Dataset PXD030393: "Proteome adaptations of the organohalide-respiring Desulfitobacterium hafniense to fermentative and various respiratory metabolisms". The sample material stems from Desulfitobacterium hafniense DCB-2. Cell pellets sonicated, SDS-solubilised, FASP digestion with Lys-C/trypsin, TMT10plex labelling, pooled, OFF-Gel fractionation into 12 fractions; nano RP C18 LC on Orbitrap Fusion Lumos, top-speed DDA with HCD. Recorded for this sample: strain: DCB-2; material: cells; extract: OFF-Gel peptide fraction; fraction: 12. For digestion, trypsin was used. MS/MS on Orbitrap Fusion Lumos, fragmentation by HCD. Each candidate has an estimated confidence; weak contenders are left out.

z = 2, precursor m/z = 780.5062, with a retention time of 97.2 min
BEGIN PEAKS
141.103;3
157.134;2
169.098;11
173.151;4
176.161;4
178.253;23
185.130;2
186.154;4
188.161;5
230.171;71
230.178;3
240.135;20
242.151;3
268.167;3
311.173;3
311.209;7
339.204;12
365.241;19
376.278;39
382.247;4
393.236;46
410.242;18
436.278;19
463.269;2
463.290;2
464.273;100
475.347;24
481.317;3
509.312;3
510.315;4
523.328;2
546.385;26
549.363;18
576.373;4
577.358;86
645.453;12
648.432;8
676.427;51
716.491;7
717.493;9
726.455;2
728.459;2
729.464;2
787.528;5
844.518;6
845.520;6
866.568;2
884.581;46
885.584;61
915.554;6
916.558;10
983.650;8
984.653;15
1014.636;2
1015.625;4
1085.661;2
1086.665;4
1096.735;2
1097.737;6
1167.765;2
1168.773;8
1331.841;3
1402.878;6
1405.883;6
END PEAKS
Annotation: b2 (464.27), b3 (577.36), whole tag (230.17), b4 (676.43), b1 (393.24), y7 (884.58), y1 (376.28), y3 (546.39), y2 (475.35), internal PAA (240.14), a2 (436.28), a1 (365.24), a3 (549.36), internal PAAVA (410.24), internal VPAA (339.20), y4 (645.45), internal PA (169.10), a4 (648.43), y8 (983.65), y5 (716.49), b7 (915.55), b6 iso1 (845.52), b6 (844.52), y6 (787.53), internal PAAVAV (509.31), internal PA-CO (141.10), internal VPA (268.17), internal AAV (242.15), y10 (1167.77), y9 (1096.74), b9 (1085.66), internal AI-CO (157.13), internal AI (185.13)
Suggested sequence: (tmt)-YAIVPAAVAVK(tmt)
Match probability: 0.99
Modified residues: a TMT 6/10/11-plex tag on the N-terminus and a TMT 6/10/11-plex tag on K11; Precursor mass error: +8.1 ppm; Bond coverage: 10 of 10; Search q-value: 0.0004; Species: Desulfitobacterium hafniense; Observed mass: 1558.998 Da; Order taken from the database: none